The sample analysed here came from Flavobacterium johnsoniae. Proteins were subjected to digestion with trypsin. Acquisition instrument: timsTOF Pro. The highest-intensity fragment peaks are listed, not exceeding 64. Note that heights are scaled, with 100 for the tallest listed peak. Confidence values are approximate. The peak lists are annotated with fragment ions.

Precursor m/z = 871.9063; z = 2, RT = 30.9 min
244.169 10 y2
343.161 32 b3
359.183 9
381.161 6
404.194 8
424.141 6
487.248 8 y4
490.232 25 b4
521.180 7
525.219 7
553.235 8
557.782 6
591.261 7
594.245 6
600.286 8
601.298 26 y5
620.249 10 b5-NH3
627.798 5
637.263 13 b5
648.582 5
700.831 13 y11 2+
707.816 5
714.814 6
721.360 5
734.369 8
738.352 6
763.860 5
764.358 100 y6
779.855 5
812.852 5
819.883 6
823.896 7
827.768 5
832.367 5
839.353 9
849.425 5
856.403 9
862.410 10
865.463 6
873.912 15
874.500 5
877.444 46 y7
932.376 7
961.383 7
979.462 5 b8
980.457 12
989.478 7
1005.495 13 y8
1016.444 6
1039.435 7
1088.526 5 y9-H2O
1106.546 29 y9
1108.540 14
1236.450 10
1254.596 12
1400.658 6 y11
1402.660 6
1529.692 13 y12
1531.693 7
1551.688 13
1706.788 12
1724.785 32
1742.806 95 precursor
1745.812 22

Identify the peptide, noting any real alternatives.
NVEFM(ox)TQIYNDQPK
P(correct): 0.99

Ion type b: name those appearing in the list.
b3, b4, b5 and b8.

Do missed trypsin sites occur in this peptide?
None present.

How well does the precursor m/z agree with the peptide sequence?
The theoretical value, m/z 871.9063, yields a relative error of -0.1 ppm.

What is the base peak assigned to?
Peak m/z 764.358 -> y6: the last 6 residues (YNDQPK), charge 1+.